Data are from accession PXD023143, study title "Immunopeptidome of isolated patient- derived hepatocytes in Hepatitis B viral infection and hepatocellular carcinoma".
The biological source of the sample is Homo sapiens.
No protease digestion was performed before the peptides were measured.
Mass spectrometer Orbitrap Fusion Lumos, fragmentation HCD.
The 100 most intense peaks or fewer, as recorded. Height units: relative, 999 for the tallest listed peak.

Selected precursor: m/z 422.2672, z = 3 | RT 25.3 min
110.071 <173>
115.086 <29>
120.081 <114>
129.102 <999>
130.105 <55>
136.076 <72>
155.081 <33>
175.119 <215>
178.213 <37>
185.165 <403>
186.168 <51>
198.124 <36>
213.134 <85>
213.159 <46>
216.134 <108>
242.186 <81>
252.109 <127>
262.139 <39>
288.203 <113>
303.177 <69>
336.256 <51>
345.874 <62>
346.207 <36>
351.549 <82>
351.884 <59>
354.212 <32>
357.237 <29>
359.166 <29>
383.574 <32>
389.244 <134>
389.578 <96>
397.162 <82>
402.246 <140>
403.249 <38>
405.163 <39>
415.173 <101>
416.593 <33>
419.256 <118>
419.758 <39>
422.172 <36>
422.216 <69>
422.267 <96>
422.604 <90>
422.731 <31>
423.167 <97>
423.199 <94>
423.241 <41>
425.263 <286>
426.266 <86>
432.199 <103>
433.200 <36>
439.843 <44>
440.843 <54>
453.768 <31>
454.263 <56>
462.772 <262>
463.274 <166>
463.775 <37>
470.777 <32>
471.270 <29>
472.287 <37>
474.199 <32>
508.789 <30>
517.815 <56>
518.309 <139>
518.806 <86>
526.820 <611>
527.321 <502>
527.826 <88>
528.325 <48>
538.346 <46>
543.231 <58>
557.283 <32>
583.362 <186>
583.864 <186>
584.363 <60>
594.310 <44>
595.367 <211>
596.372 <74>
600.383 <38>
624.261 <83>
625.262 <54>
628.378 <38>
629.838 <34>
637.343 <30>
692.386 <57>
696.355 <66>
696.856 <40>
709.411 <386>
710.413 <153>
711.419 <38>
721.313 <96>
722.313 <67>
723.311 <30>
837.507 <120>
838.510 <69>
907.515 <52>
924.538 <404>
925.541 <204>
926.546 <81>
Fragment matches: Imm-H = 110.071, y1 = 175.119, a2 = 185.165, a2 M+1 = 186.168, internal-KS-H2O = 198.124, y3++ = 213.134, b2 = 213.159, internal-KS = 216.134, internal-LK = 242.186, y2 = 288.203, y9+++ = 351.549, y9+++ M+1 = 351.884, y10+++ = 389.244, y10+++ M+1 = 389.578, p-NH3+++ = 416.593, y7++ = 419.256, y7++ M+1 = 419.758, internal-NGIH = 422.216, p+++ = 422.267, p+++ M+1 = 422.604, y3 = 425.263, y3 M+1 = 426.266, y8-H2O++ = 453.768, y8-NH3++ = 454.263, y8++ = 462.772, y8++ M+1 = 463.274, y8++ M+2 = 463.775, y9-H2O++ = 517.815, y9-NH3++ = 518.309, y9-NH3++ M+1 = 518.806, y9++ = 526.820, y9++ M+1 = 527.321, y9++ M+2 = 527.826, y9++ M+3 = 528.325, y4 = 538.346, y10++ = 583.362, y10++ M+1 = 583.864, y10++ M+2 = 584.363, y5 = 595.367, y5 M+1 = 596.372, y6-NH3 = 692.386, y6 = 709.411, y6 M+1 = 710.413, y6 M+2 = 711.419, y7 = 837.507, y7 M+1 = 838.510, y8-NH3 = 907.515, y8 = 924.538, y8 M+1 = 925.541, y8 M+2 = 926.546
Plausible peptides:
- VLKSKNGIHLR - secure
PTMs: none
Chemical formula: C56H101N19O14
Calculated monoisotopic mass: 1263.7775 Da
Error: +1.8 ppm
Bonds covered: 10 of 10
Precursor neutral mass: 1263.780 Da
Order not fixed by the main ion series: none